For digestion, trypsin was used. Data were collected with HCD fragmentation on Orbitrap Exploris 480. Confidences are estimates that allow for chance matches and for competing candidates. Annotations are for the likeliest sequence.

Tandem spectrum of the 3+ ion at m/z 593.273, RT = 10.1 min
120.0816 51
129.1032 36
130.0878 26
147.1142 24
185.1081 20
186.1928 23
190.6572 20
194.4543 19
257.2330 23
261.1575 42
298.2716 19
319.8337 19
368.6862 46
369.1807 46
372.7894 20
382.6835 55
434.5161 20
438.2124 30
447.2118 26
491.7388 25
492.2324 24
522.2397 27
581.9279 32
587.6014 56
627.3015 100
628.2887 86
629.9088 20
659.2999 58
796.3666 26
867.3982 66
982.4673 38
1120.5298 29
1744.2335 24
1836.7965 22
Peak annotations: 147.1142 y1, 261.1575 y2, 522.2397 y4, 659.2999 y5, 796.3666 y6, 867.3982 y7, 627.3015 b5, 382.6835 b6++, 982.4673 b8, 491.7388 b8++, 129.1032 y1-H2O, 130.0878 y1-NH3, 447.2118 b7-H2O++, 587.6014 precursor-NH3+++, 120.0816 Imm-F
Shortlist:
#1 RQNNNHFAHHTC[+57.0215]NK (prob. 99%)
Mods: carbamidomethylation on C12
Theoretical neutral mass: 1776.7975 Da
Matched intensity: 55%
Cleavages seen: 8 of 13
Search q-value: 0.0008
Observed mass: 1776.797 Da
Stretches of unproven order: R1-N5, T11-C12